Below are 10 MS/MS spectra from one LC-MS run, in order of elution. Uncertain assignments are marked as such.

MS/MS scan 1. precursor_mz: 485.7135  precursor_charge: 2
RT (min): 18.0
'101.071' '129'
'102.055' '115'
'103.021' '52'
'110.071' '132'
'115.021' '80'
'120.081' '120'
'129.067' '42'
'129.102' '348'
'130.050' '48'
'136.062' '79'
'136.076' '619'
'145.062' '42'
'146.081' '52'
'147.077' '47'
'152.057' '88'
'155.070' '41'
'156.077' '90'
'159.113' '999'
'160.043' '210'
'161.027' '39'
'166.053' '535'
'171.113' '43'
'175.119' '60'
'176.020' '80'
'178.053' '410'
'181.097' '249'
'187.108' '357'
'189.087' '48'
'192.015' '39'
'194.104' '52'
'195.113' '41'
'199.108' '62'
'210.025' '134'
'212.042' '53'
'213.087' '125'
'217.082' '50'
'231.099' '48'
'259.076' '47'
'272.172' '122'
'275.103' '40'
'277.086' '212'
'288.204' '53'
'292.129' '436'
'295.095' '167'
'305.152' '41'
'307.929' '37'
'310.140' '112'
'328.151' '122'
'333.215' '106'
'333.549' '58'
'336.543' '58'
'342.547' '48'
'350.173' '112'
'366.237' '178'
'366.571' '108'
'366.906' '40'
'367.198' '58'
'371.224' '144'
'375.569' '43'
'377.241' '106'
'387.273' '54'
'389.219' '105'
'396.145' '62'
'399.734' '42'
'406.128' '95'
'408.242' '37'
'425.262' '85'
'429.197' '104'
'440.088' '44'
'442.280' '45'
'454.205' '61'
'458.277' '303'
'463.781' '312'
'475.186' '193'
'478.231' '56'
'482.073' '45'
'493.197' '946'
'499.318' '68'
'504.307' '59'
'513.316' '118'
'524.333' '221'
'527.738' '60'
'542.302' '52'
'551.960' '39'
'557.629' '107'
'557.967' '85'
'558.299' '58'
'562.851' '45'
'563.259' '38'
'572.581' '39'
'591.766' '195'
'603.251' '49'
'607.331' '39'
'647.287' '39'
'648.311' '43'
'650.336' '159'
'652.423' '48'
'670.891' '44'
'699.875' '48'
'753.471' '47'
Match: not identified

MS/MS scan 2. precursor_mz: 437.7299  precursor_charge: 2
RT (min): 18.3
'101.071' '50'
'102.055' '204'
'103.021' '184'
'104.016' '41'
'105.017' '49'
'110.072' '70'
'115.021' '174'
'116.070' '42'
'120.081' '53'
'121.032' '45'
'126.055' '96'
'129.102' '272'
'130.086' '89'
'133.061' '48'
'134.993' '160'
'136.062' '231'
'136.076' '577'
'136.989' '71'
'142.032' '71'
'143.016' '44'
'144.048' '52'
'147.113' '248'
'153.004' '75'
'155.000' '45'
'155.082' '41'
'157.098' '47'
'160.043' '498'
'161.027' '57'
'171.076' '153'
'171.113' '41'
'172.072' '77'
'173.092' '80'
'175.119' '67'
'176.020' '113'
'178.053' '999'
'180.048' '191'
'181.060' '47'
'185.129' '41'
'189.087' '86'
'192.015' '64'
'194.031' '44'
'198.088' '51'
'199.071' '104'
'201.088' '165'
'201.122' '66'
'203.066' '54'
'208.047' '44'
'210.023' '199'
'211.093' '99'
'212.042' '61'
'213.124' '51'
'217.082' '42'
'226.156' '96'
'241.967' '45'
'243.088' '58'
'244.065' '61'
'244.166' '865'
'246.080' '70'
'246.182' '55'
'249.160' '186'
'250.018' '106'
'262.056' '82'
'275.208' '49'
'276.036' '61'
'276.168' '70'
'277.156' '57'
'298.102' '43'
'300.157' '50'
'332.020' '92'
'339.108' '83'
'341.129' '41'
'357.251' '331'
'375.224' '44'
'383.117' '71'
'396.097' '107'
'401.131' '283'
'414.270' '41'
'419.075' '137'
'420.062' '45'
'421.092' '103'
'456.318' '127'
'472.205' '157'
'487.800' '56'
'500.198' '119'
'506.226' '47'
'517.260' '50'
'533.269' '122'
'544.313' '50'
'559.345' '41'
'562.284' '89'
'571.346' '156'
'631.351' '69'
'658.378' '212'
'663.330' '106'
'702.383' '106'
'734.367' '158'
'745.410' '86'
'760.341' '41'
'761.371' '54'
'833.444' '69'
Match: EGEALEVK (moderate)
Matched peaks: a1 = 102.055 | y1-18 = 129.102 | y1-17 = 130.086 | y1 = 147.113 | y2 = 246.182 | b3-18 = 298.102 | y3 = 375.224 | y5 = 559.345 | y7 = 745.410

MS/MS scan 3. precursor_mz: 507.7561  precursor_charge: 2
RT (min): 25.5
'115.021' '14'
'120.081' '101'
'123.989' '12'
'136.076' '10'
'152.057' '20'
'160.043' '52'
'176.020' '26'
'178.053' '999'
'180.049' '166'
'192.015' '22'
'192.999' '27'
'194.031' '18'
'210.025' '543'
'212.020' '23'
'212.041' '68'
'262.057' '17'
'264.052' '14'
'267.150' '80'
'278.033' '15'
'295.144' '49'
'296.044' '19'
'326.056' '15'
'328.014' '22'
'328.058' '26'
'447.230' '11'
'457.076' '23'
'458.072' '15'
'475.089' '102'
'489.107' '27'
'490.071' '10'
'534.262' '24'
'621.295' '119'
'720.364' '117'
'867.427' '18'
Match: FFVSSSQGR (strong)
Elemental formula: C45H67N13O14 | Calculated monoisotopic mass: 1013.4930 Da | Precursor mass error: +4.5 ppm | Share of listed intensity explained: 18% | Order not fixed by the main ion series: S6-R9
Matched peaks: immonium F = 120.081 | a2 = 267.150 | b2 = 295.144 | y4 = 447.230 | y5 = 534.262 | y6 = 621.295 | y7 = 720.364 | y8 = 867.427

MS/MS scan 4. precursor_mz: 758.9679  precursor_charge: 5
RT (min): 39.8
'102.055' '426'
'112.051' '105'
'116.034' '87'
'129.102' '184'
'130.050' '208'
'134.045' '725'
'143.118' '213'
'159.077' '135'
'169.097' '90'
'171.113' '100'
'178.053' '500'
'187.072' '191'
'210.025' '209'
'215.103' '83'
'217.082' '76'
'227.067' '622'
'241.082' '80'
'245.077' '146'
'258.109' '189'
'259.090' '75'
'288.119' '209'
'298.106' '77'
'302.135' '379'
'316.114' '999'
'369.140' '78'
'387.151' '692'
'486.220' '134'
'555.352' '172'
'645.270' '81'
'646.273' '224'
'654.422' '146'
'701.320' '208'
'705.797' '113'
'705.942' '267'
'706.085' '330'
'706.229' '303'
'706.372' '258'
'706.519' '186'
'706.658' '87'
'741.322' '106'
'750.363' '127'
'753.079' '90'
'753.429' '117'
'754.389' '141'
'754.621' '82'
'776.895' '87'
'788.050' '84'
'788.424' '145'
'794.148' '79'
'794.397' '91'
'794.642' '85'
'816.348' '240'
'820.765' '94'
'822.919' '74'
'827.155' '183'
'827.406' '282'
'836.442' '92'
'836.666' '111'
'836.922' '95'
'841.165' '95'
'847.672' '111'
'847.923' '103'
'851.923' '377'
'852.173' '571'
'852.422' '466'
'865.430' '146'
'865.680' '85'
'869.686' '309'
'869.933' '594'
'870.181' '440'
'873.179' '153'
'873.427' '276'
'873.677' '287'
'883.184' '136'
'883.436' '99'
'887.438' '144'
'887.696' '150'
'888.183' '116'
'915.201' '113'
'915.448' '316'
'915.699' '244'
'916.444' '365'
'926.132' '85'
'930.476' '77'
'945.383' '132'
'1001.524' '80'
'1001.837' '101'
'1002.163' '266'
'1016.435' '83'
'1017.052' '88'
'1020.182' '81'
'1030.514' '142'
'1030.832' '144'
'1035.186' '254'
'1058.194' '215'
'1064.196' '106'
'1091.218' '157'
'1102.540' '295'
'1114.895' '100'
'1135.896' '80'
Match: no peptide assigned

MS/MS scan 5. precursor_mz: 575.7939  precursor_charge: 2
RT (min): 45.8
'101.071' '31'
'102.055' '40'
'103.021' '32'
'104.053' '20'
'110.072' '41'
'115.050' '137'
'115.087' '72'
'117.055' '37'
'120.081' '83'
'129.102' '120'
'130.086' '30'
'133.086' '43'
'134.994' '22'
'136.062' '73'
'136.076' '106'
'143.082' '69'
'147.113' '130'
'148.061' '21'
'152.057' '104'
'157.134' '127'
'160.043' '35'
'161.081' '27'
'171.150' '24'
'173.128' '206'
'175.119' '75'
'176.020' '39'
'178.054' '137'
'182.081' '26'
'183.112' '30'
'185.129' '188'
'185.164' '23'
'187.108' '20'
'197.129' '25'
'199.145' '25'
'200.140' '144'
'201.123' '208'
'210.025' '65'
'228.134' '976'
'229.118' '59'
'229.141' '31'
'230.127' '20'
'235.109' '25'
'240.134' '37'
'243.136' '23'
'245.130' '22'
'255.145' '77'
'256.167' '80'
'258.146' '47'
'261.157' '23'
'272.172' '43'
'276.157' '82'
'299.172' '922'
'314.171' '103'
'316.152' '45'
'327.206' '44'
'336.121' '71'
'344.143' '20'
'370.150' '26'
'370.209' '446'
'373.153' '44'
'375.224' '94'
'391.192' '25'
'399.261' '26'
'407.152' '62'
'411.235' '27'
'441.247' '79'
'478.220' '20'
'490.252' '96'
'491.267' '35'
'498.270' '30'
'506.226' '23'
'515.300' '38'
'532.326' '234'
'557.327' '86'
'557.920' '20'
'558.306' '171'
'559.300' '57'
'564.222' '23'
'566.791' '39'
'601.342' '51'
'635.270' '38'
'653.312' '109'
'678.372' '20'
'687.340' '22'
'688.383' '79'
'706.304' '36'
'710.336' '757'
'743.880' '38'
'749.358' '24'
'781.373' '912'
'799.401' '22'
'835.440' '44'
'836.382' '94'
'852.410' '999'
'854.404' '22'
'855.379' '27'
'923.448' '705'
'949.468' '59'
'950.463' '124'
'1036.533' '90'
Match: no peptide assigned

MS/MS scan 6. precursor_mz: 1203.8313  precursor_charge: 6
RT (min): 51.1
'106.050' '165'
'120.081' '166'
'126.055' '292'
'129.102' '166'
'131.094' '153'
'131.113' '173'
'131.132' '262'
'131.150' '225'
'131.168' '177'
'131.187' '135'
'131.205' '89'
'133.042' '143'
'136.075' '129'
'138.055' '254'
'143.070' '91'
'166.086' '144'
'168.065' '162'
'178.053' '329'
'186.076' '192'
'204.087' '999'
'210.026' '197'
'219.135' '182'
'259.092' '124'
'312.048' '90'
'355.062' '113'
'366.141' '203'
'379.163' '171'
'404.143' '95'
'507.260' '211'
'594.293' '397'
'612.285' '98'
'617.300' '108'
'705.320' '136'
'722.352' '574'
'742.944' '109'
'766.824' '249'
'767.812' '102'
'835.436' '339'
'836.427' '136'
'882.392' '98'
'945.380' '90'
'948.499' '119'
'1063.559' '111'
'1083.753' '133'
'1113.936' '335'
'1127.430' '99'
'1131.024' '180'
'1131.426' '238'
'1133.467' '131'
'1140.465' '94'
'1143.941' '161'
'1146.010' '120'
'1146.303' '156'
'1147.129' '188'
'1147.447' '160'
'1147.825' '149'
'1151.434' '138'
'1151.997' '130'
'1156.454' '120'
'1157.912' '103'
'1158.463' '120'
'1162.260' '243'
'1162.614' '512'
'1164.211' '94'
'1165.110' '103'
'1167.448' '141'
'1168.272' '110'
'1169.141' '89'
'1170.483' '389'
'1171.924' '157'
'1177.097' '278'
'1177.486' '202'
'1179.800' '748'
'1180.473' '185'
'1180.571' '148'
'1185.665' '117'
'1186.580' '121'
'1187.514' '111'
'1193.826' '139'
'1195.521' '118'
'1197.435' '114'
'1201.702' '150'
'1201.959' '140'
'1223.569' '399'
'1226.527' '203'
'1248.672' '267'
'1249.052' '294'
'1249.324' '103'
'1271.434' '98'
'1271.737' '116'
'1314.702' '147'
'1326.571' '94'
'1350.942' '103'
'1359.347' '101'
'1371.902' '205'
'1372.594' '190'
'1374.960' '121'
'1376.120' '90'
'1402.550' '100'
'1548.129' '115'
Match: no reliable match

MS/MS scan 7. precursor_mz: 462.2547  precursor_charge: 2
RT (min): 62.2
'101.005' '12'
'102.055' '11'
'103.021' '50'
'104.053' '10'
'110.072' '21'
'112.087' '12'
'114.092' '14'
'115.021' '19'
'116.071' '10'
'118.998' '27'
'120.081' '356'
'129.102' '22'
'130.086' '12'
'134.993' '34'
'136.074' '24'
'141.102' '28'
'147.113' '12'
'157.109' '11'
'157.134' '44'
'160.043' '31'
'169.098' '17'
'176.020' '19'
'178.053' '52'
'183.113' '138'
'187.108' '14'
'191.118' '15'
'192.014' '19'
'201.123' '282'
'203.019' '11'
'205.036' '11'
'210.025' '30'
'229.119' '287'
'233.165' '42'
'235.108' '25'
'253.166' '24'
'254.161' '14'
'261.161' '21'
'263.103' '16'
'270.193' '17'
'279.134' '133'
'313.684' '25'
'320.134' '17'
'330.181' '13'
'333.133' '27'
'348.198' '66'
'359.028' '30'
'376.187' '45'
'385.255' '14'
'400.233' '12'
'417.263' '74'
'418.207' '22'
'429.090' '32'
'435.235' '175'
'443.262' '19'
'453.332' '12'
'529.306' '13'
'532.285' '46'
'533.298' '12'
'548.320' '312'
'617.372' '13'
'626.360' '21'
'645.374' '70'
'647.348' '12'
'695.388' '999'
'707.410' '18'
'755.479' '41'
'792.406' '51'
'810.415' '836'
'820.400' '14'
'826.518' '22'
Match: not identified

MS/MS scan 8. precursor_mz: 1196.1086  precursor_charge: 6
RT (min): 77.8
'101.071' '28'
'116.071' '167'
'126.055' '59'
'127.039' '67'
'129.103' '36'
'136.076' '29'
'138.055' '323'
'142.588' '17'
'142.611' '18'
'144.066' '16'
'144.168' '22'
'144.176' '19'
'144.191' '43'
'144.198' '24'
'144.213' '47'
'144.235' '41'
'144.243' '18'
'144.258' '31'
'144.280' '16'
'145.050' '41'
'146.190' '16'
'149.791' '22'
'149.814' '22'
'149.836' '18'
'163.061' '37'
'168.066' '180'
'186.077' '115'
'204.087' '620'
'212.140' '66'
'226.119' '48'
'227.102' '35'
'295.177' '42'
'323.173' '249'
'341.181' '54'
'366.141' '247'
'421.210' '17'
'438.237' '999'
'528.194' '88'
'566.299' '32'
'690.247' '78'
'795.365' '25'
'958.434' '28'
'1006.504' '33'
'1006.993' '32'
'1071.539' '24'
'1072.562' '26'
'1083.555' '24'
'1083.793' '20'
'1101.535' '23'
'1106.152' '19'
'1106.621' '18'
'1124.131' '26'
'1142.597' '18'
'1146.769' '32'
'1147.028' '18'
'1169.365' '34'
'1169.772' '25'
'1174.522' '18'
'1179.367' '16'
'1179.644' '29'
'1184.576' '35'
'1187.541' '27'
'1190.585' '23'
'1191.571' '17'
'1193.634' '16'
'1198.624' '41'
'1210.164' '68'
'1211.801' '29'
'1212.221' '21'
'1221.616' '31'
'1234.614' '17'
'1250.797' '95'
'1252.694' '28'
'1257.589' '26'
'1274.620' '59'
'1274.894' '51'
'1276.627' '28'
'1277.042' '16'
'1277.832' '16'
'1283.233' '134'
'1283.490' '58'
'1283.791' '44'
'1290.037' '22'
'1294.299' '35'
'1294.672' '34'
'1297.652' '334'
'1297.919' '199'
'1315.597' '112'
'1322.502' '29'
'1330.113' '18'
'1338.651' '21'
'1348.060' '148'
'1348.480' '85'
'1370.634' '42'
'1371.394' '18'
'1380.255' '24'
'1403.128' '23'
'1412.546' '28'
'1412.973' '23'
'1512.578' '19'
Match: no confident match

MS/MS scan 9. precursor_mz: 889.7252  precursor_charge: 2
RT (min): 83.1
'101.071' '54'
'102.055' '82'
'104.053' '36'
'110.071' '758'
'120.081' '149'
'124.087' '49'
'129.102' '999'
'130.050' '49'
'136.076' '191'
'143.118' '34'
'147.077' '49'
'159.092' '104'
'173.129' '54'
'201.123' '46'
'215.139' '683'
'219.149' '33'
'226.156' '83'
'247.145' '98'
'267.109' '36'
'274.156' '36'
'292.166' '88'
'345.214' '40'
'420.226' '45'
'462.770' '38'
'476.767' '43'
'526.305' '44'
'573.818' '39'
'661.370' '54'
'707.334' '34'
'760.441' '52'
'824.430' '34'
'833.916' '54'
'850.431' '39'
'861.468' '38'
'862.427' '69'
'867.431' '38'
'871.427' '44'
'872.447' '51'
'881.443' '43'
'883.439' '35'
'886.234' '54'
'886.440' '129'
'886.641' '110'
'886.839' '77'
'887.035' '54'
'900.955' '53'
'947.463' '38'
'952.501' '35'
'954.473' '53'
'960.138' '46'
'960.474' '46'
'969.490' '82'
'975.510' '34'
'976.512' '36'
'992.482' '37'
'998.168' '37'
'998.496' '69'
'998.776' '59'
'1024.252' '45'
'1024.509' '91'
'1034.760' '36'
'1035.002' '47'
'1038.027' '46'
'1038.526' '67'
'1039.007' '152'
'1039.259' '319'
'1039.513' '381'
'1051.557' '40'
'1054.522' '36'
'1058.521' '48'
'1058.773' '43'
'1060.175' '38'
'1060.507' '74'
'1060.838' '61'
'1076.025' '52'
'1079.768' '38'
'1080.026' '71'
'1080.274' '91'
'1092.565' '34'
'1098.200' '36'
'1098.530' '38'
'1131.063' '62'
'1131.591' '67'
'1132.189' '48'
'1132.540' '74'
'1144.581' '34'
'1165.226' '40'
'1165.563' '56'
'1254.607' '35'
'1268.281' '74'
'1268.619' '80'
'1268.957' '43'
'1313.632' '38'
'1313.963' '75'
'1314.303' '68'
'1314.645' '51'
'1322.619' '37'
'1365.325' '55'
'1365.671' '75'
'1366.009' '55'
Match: no reliable match

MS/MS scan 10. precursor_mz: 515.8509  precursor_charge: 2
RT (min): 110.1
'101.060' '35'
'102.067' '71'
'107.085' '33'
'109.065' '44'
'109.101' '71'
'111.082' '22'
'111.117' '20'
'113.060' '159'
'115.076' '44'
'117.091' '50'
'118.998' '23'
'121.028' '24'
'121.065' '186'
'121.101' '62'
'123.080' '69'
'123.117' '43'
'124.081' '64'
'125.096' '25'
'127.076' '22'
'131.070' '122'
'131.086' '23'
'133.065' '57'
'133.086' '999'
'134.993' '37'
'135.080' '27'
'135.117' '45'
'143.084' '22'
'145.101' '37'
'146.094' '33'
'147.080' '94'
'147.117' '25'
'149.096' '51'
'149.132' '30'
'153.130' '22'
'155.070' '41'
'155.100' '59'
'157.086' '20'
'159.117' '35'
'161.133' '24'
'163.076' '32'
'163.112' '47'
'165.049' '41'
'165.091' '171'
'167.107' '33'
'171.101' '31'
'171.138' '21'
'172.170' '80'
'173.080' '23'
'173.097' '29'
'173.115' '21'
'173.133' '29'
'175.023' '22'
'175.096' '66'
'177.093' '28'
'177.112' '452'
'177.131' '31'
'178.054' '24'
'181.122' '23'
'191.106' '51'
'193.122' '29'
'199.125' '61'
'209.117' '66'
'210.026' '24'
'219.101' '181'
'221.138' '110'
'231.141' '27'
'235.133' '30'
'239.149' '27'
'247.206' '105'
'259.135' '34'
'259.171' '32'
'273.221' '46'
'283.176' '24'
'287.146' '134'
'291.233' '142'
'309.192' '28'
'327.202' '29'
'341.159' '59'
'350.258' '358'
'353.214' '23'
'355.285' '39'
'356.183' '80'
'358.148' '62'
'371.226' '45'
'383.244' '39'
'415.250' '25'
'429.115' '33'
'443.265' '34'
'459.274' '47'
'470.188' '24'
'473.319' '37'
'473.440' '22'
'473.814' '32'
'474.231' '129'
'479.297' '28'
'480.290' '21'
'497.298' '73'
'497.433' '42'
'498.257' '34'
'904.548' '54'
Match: none found

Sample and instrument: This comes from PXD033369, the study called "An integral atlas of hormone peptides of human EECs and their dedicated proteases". The biological material was derived from Homo sapiens. Human ileum-derived organoids with doxycycline-inducible NEUROG3 were differentiated into enteroendocrine cells to study prohormone processing. CRISPR-Cas9 knockouts of hormone-processing proteases (PCSK1, PCSK2, PCSK1/PCSK2, CPE, CPB1 and others) were compared with parental and wild-type sibling clones by peptidomics of intracellular lysates and stimulated secretomes, in technical triplicates. Sample conditions: genotype: PCSK1 and PCSK2 double knockout. The protease here was trypsin. MS used: Orbitrap Exploris 480.